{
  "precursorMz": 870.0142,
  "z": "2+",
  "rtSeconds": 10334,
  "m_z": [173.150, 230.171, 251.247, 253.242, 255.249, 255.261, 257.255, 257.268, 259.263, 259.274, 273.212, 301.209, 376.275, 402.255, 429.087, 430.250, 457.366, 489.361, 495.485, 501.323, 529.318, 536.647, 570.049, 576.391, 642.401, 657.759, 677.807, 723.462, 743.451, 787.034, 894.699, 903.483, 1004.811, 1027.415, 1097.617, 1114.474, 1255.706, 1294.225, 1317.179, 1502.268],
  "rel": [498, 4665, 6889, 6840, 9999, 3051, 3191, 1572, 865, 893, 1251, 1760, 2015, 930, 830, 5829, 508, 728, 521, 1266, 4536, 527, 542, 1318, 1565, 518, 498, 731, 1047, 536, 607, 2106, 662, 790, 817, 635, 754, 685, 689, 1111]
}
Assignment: (tmt)-AEVITC(cam)LFSLK(tmt)
Confidence: confident, 99%
Modified residues: a TMT 6/10/11-plex tag on the N-terminus, carbamidomethylation on C6 and a TMT 6/10/11-plex tag on K11
Calculated mass: 1738.0105 Da
Error: +1.9 ppm
Intensity explained: 41%
Cleavages seen: 10 of 10
Fragment annotation:
230.171: intact tag
273.212: a1
301.209: b1
376.275: y1
402.255: a2
430.250: b2
489.361: y2
501.323: a3
529.318: b3
576.391: y3
642.401: b4
723.462: y4
743.451: b5
903.483: b6
1097.617: y7

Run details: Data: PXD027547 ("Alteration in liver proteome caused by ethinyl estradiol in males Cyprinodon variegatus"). Sample source (organism): Cyprinodon variegatus. Cleaved with trypsin. Data were collected on LTQ Orbitrap Elite.